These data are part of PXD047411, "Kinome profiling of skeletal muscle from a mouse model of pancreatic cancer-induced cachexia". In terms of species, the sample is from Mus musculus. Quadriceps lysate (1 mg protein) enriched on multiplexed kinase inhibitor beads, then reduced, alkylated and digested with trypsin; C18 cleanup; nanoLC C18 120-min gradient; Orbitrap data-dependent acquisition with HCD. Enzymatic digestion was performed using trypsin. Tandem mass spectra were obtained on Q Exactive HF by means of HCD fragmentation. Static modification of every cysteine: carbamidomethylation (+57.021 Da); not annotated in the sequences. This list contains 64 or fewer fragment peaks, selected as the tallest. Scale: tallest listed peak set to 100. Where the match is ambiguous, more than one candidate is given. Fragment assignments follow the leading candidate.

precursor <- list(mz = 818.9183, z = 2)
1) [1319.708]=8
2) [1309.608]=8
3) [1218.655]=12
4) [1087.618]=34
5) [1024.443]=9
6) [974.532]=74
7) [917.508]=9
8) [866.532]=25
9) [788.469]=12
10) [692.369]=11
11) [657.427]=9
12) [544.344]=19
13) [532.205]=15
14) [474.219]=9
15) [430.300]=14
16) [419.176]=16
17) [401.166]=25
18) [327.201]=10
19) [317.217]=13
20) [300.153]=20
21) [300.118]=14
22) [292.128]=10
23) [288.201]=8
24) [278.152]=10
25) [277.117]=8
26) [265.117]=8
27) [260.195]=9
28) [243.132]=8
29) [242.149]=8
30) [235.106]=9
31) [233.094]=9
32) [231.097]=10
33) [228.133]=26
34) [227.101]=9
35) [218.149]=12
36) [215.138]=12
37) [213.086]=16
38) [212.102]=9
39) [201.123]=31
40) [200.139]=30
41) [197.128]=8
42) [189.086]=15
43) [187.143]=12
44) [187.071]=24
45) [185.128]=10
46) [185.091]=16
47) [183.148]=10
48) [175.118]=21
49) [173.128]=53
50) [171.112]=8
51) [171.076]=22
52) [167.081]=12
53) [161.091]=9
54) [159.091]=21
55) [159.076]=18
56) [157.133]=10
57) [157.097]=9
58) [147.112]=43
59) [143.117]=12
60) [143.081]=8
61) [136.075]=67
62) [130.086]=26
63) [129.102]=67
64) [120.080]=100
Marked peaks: 147.112 [y1], 260.195 [y2], 317.217 [y3], 430.300 [y4], 544.344 [y5], 657.427 [y6], 788.469 [y7], 917.508 [y8], 974.532 [y9], 1087.618 [y10], 1218.655 [y11], 1319.708 [y12], 189.086 [b2], 419.176 [b4], 129.102 [y1-H2O], 130.086 [y1-NH3], 171.076 [b2-H2O], 300.118 [b3-H2O], 401.166 [b4-H2O], 532.205 [b5-H2O], 161.091 [a2], 300.153 [IGE internal]
Proposed peptide: STETMIGEMINLGLK
ID confidence: confident, 99%
Chemical formula: C69H121N17O24S2; Calculated mass: 1635.8212 Da; Precursor error: +0.5 ppm; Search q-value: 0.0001; From protein: Synemin (Synm, Q70IV5); Protein's organism: Mus musculus; Neutral mass: 1635.822 Da; Residues the ladder does not order: S1-T2